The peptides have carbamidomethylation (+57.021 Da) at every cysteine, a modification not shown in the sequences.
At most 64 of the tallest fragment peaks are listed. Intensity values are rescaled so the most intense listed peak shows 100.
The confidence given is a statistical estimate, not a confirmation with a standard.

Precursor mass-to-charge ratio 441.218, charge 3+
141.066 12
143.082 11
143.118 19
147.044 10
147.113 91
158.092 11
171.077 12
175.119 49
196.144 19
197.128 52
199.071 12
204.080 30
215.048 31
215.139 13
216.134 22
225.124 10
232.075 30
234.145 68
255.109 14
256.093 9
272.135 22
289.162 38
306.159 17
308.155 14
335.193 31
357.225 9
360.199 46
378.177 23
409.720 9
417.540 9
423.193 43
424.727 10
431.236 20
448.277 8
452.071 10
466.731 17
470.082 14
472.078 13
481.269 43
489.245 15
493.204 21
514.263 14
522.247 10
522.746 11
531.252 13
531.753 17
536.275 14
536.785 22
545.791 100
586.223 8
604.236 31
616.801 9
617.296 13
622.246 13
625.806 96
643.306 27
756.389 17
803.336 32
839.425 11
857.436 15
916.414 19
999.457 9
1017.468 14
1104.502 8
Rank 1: ACEIRDQ[Deamidated]ITSK
Estimated confidence: probable
Alternative assignments: none
Intensity explained: 49%
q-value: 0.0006
Source protein: DNA repair protein RAD50 (RAD50, Q92878)
Protein positions: 220-230
Measured neutral mass: 1320.632 Da
Assigned peaks: y1 = 147.113; int. IT-H2O = 197.128; a2 = 204.080; int. IT = 215.139; y2-H2O = 216.134; b2 = 232.075; y2 = 234.145; int. RD = 272.135; y5++ = 289.162; y3 = 335.193; y10+++ = 417.540; y7++ = 424.727; y4 = 448.277; y8++ = 481.269; int. EIRD = 514.263; y9-H2O++ = 536.785; y9++ = 545.791; y10-H2O++ = 616.801; y10-NH3++ = 617.296; y10++ = 625.806

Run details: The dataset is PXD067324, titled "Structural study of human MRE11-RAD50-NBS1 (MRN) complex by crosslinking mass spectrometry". Sampled organism(s): Homo sapiens. Recorded for this sample: material: purified recombinant MRN complex with ATM and DNA; strain: Expi293F (expression host); treatment: BS3 crosslinking with 80 bp dsDNA, ATP and ATM; extract: in-gel trypsin digest. The protein sample was treated with trypsin for digestion. MS instrument: Orbitrap Exploris 480. Charge deconvolution was applied to those fragments whose charge was readable.